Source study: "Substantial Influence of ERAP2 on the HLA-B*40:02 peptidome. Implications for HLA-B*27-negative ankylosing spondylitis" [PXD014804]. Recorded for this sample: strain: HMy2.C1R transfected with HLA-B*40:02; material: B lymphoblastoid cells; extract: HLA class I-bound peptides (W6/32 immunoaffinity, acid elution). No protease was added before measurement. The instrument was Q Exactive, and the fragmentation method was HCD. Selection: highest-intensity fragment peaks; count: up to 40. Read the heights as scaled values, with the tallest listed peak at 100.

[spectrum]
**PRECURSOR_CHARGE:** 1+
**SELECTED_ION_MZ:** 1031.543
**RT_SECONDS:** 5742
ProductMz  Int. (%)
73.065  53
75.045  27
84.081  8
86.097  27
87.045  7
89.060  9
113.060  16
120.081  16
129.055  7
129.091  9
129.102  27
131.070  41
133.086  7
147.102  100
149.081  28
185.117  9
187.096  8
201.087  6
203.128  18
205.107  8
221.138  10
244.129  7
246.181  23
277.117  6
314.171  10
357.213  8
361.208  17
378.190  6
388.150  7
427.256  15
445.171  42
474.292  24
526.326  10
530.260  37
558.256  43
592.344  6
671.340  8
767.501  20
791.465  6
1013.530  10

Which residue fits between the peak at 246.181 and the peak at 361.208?
For a gap of 115.027, the match is aspartate (D), with residue mass 115.027.

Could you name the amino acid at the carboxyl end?
The residue is valine (V).

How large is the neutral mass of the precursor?
1030.536 Da, the result of (m/z minus 1.00728) times 1.

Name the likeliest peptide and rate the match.
(-17.03)-QEFGILDKV [0.99]

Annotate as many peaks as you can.
246.181 y2
361.208 y3
474.292 y4
791.465 y7
388.150 b3
445.171 b4
558.256 b5
671.340 b6
530.260 a5
1013.530 precursor-H2O
357.213 LDK internal
84.081 imm(K-NH3)
86.097 imm(L/I)
120.081 imm(F)

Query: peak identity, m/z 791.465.
Ion y7 is the peak at m/z 791.465: the last 7 residues (FGILDKV), charge 1+.

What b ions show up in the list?
b3, b4, b5 and b6.

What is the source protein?
ATP-dependent Clp protease proteolytic subunit, mitochondrial (CLPP, Q16740), residues 236 to 244.

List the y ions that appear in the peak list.
y2, y3, y4 and y7.